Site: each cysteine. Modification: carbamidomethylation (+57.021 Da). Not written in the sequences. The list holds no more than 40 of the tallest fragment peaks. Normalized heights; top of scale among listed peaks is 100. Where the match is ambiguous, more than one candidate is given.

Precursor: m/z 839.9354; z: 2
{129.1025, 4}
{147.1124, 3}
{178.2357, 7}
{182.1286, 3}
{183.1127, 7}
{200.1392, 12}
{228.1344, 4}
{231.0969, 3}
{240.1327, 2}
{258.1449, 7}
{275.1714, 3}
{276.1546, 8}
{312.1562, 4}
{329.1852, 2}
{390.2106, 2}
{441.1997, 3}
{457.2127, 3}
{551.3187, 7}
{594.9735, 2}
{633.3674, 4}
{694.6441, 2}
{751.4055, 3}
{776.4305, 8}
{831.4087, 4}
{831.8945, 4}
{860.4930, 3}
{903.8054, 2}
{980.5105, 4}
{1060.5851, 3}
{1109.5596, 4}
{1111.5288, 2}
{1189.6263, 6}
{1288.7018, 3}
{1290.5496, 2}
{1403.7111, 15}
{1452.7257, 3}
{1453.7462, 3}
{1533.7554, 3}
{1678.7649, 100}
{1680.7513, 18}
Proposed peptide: RTIYVGGLAEEVDEK
Assignment confidence: very strong
Modifications: none | Calculated monoisotopic mass: 1677.8574 Da | Bond coverage: 7 of 14
Annotated peaks:
{129.1025, 4} "y1-H2O"
{147.1124, 3} "y1"
{178.2357, 7} "?"
{182.1286, 3} "?"
{183.1127, 7} "?"
{200.1392, 12} "?"
{228.1344, 4} "GGL internal"
{231.0969, 3} "?"
{240.1327, 2} "?"
{258.1449, 7} "y2-H2O"
{275.1714, 3} "?"
{276.1546, 8} "y2"
{312.1562, 4} "?"
{329.1852, 2} "?"
{390.2106, 2} "?"
{441.1997, 3} "?"
{457.2127, 3} "?"
{551.3187, 7} "?"
{594.9735, 2} "?"
{633.3674, 4} "b5"
{694.6441, 2} "?"
{751.4055, 3} "?"
{776.4305, 8} "?"
{831.4087, 4} "parent-NH3(2+)"
{831.8945, 4} "?"
{860.4930, 3} "b8"
{903.8054, 2} "?"
{980.5105, 4} "?"
{1060.5851, 3} "b10"
{1109.5596, 4} "?"
{1111.5288, 2} "?"
{1189.6263, 6} "b11"
{1288.7018, 3} "b12"
{1290.5496, 2} "?"
{1403.7111, 15} "b13"
{1452.7257, 3} "?"
{1453.7462, 3} "?"
{1533.7554, 3} "?"
{1678.7649, 100} "?"
{1680.7513, 18} "?"

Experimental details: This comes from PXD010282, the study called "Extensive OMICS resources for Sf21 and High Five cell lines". Species listed for the study: Spodoptera frugiperda and Trichoplusia ni. Recorded for this sample: strain: High Five; material: cells; extract: tryptic peptides, high pH reversed-phase prefractionated; method: MaxQuant Andromeda peak list, HCD FTMS. The protease here was trypsin. Fragment m/z values are singly charged equivalents where a charge could be assigned, and as recorded otherwise.